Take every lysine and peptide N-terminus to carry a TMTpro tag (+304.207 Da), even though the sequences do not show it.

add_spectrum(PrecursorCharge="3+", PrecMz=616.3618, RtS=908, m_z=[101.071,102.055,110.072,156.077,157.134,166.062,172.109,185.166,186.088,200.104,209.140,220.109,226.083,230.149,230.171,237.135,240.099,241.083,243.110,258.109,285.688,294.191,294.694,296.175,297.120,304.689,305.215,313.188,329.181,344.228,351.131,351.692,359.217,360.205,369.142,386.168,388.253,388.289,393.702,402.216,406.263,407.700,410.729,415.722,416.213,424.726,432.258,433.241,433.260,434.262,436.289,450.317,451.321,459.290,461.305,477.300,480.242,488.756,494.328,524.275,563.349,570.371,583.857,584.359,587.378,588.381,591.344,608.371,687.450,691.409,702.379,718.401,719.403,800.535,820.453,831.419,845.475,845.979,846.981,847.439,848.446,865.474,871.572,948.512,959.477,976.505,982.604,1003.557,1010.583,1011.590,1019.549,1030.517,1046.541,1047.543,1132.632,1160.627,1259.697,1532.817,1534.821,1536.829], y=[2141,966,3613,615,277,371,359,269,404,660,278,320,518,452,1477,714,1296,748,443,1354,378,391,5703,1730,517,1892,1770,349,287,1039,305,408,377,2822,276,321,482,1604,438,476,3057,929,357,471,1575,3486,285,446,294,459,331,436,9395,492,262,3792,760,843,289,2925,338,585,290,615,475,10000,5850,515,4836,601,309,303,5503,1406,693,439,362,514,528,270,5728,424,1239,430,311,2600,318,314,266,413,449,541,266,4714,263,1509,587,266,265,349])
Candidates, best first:
#1 TANQEQAIVHK	high
Monoisotopic mass: 1846.0558 Da; Intensity explained: 70%; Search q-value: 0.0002; Taxon: Mus musculus
Peak assignments:
451.321	y(1)
588.381	y(2)
294.694	y(2)++
687.450	y(3)
344.228	y(3)++
800.535	y(4)
871.572	y(5)
436.289	y(5)++
406.263	b(1)
477.300	b(2)
591.344	b(3)
719.403	b(4)
848.446	b(5)
976.505	b(6)
1047.543	b(7)
1160.627	b(8)
1259.697	b(9)
570.371	y(2)-H2O
982.604	y(6)-NH3
459.290	b(2)-H2O
702.379	b(4)-NH3
831.419	b(5)-NH3
959.477	b(6)-NH3
1030.517	b(7)-NH3
563.349	a(3)
691.409	a(4)
820.453	a(5)
948.512	a(6)
1019.549	a(7)
1132.632	a(8)
172.109	QA-CO internal
186.088	AN internal
200.104	QA internal
209.140	VH-CO internal
237.135	VH internal
240.099	QE-H2O internal
243.110	NQ internal
258.109	QE internal
313.188	QAI internal
386.168	QEQ internal
101.071	imm. Q
102.055	imm. E
110.072	imm. H
305.215	intact tag

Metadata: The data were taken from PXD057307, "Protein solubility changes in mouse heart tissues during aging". The material is from Mus musculus. Tissue fractions run on short SDS gels, in-gel trypsin digestion, 18-plex TMT labeling, pooled, basic pH reverse phase fractionation, nano C18 90 min gradient, Q Exactive HF data-dependent acquisition with HCD. Conditions of this sample: material: heart tissue; fraction: 31. Enzymatic digestion was performed using trypsin. Spectra from Q Exactive HF, fragmentation method HCD.